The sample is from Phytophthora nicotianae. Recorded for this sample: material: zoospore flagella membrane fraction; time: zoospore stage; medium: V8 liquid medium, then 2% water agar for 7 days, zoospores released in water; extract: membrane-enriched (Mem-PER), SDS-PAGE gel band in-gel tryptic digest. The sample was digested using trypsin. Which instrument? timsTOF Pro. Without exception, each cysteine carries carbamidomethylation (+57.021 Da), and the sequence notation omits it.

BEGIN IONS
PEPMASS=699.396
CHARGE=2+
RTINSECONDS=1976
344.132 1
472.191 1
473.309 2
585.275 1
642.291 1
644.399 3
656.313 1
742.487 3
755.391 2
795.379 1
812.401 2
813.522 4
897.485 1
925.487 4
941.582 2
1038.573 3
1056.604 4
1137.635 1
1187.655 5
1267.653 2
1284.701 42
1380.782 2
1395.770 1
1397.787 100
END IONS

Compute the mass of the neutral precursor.
1396.777 Da, i.e. (m/z − 1.00728) × 2.

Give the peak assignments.
mz,ion
473.309,y4
742.487,y7
813.522,y8
941.582,y9
1056.604,y10
1187.655,y11
1284.701,y12
585.275,b5
656.313,b6
812.401,b8
925.487,b9
1038.573,b10
1137.635,b11
795.379,b8-NH3
897.485,a9
1397.787,precursor
344.132,internal PMD
472.191,internal PMDQ
642.291,internal PMDQAV

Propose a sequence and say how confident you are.
IPMDQAVGLLVNK
Est. probability: 99%

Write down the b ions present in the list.
b5, b6, b8, b9, b10 and b11.

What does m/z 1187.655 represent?
At m/z 1187.655: y11, corresponding to the last 11 residues (MDQAVGLLVNK), charge 1+.

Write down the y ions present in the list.
y4, y7, y8, y9, y10, y11 and y12.